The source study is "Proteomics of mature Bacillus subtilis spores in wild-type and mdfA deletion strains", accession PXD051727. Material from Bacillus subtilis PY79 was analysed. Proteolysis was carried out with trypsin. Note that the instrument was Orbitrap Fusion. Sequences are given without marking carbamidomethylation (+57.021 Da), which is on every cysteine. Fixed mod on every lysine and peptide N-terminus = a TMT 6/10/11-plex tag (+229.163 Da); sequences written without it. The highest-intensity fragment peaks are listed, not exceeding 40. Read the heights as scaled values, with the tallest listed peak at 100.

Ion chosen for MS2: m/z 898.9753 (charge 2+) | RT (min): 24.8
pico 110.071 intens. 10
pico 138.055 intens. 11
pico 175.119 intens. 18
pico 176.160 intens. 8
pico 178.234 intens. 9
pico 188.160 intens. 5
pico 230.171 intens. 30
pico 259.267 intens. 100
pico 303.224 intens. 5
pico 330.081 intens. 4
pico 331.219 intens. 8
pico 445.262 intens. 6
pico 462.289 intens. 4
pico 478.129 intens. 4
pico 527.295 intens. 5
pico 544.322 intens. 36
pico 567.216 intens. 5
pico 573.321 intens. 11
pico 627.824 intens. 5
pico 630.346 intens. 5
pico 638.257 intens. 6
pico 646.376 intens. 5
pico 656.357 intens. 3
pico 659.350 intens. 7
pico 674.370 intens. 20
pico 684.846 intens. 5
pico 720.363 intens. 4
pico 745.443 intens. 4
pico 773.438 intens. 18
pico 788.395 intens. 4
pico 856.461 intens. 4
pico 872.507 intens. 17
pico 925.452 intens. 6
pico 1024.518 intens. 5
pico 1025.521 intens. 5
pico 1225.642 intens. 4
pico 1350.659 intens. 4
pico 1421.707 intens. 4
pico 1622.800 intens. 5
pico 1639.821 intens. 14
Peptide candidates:
  TNQTVVHEDNAAIR - 99%
PTMs: only the fixed ones; Elemental formula: C72[13C]4H126N23[15N]O26; Precursor mass error: -1.1 ppm; Explained intensity: 53%; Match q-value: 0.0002; Protein's organism: Bacillus subtilis; Neutral mass: 1795.936 Da
Annotation: 110.071 imm. H | 175.119 y1 | 230.171 tag ion | 303.224 a1 | 331.219 b1 | 445.262 b2 | 527.295 y5-NH3 | 544.322 y5 | 573.321 b3 | 646.376 a4 | 656.357 b4-H2O | 659.350 y6 | 674.370 b4 | 745.443 a5 | 773.438 b5 | 788.395 y7 | 872.507 b6 | 925.452 y8 | 1024.518 y9 | 1025.521 y9 iso1 | 1350.659 b10-NH3